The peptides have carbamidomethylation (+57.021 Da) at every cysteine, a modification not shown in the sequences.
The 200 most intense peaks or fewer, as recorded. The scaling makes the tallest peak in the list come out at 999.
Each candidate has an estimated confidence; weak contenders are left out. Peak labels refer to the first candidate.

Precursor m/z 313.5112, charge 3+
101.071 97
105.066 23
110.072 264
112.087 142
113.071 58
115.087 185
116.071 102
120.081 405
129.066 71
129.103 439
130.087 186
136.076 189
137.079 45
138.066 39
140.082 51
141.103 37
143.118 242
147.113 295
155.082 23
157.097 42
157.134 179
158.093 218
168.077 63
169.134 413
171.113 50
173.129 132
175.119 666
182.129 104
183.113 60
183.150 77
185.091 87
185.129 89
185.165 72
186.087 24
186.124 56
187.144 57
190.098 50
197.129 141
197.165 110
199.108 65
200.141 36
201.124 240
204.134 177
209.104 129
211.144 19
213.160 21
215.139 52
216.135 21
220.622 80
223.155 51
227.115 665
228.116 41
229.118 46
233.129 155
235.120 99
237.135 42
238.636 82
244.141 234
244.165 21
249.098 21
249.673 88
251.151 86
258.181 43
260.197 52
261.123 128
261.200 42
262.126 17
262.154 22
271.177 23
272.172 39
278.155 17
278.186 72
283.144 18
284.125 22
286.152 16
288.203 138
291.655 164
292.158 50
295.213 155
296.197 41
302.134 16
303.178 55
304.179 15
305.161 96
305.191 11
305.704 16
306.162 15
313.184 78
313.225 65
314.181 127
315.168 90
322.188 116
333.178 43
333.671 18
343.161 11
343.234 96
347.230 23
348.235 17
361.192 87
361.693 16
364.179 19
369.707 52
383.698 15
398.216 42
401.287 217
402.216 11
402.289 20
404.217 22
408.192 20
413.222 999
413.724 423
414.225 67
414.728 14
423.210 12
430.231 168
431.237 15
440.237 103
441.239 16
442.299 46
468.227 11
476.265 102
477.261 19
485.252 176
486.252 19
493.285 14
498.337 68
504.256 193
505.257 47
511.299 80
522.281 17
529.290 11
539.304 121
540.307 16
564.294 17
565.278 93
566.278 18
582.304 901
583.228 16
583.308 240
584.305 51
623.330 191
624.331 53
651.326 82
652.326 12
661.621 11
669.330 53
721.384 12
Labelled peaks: 175.119 -> y1, 322.188 -> y2, 485.252 -> y3, 582.304 -> y4, 291.655 -> y4²⁺, 369.707 -> y5²⁺, 413.222 -> y6²⁺, 201.124 -> b2, 158.093 -> y1-NH3, 304.179 -> y2-H2O, 305.161 -> y2-NH3, 468.227 -> y3-NH3, 564.294 -> y4-H2O, 565.278 -> y4-NH3, 283.144 -> y4-NH3²⁺, 721.384 -> y5-NH3, 361.192 -> y5-NH3²⁺, 404.217 -> y6-H2O²⁺, 183.113 -> b2-H2O, 173.129 -> a2, 408.192 -> internal PYF, 504.256 -> internal SRPY, 112.087 -> imm(R-NH3), 120.081 -> imm(F), 136.076 -> imm(Y), 137.079 -> imm(Y) iso1, 292.158 -> y4²⁺ iso1, 306.162 -> y2-NH3 iso1, 361.693 -> y5-NH3²⁺ iso1, 413.724 -> y6²⁺ iso1, 414.225 -> y6²⁺ iso2, 414.728 -> y6²⁺ iso3, 486.252 -> y3 iso1, 505.257 -> internal SRPY iso1, 566.278 -> y4-NH3 iso1, 583.308 -> y4 iso1
Ranked matches:
* ISRPYFR [confident]
Mods: none
Chemical formula: C44H67N13O10
Precursor error: -1.7 ppm
Explained intensity: 40%
Cleavages seen: 6 of 6
Taxon: Neurospora crassa
Order not fixed by the main ion series: none

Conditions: Source species: Neurospora crassa. The sample: strain: FGSC 2489; genotype: wild type; medium: Vogel's salts, pre-grown on 2% sucrose; treatment: D-galacturonic acid + L-rhamnose; dose: 1 mM each; time: 2 minute. The protease used was trypsin. Instrument of acquisition: Q Exactive.